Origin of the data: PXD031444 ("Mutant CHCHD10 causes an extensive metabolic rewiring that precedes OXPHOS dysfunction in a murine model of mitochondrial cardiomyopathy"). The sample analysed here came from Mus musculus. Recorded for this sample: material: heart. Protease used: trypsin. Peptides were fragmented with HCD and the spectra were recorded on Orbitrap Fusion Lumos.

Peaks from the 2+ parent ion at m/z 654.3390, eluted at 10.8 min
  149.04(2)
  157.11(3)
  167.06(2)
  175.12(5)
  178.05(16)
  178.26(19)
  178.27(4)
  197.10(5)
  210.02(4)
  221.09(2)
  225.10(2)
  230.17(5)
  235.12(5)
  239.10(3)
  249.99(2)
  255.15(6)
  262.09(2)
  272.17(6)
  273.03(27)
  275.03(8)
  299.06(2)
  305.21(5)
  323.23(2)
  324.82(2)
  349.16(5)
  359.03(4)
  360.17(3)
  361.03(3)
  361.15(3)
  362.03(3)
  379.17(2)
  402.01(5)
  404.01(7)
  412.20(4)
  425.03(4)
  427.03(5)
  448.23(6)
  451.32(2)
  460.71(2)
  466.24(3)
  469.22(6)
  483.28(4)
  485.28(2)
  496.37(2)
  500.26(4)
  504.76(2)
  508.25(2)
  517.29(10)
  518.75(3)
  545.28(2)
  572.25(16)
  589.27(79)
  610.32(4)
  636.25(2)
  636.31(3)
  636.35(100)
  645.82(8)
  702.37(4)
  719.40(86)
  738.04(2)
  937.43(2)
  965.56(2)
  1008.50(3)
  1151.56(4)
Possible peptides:
* RGYPDPHNVPR [very likely, 90%]
Theoretical neutral mass: 1306.6531 Da
Bonds covered: 7 of 10
Protein match: Nidogen-1 (Nid1, P10493)
Position in protein: 318-328
Taxon: Mus musculus
Precursor neutral mass: 1306.663 Da
Matched peaks: 719.40: y6 | 589.27: b5 | 572.25: b5-17 | 645.82: precursor-17^2+ | 448.23: int. PHNV | 469.22: b8^2+ | 255.15: y2-17 | 272.17: y2 | 235.12: int. PH | 175.12: y1 | 197.10: b2-17 | 349.16: int. PHN | 1151.56: y10 | 702.37: y6-17 | 412.20: b7^2+ | 360.17: b3-17 | 157.11: y1-18 | 518.75: b9^2+ | 466.24: y8^2+ | 937.43: b8 | 545.28: int. PHNVP | 485.28: y4 | 460.71: b8-17^2+